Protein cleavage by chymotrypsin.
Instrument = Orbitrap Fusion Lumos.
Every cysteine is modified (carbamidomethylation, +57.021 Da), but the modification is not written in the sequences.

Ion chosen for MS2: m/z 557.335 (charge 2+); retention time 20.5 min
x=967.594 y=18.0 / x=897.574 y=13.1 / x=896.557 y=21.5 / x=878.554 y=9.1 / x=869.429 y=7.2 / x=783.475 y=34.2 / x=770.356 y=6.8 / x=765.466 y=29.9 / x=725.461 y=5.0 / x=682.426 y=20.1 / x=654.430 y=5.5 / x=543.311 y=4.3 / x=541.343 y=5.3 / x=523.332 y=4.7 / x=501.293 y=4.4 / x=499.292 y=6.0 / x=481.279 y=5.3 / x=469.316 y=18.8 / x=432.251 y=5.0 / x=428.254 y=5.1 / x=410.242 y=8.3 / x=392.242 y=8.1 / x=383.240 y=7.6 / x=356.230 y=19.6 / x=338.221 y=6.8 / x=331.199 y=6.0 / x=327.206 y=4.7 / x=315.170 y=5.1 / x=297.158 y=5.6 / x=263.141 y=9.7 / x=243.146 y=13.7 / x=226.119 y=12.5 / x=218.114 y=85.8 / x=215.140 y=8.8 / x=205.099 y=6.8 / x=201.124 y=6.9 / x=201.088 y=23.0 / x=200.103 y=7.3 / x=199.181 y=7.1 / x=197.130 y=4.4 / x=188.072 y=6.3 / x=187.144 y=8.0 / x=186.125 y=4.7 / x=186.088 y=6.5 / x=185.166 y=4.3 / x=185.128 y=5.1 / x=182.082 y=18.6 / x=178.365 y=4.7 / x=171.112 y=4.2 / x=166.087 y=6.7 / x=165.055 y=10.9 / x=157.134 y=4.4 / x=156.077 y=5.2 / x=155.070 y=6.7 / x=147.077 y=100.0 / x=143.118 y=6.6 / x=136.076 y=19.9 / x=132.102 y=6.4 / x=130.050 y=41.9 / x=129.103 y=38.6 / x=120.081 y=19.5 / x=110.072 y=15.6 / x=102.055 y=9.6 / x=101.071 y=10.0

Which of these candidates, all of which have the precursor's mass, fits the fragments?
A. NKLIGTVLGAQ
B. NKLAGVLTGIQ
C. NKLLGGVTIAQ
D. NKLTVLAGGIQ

C: NKLLGGVTIAQ.

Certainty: 99%
Peak assignments: immonium Q (101.071); y1-NH3 (130.050); internal LG-CO (143.118); y1 (147.077); internal IA-CO (157.134); internal LG (171.112); internal IA (185.128); internal TI-CO (187.144); internal TI-H2O (197.130); y2-H2O (200.103); y2-NH3 (201.088); internal VT (201.124); internal TI (215.140); y2 (218.114); b2-NH3 (226.119); b2 (243.146); internal GGVT (315.170); internal LGGV (327.206); y3 (331.199); b3-H2O (338.221); b3 (356.230); b8-H2O++ (383.240); b8++ (392.242); y4 (432.251); b4 (469.316); a7 (654.430); b7 (682.426); b8-H2O (765.466); b8 (783.475); b9-H2O (878.554); b9 (896.557); b10 (967.594)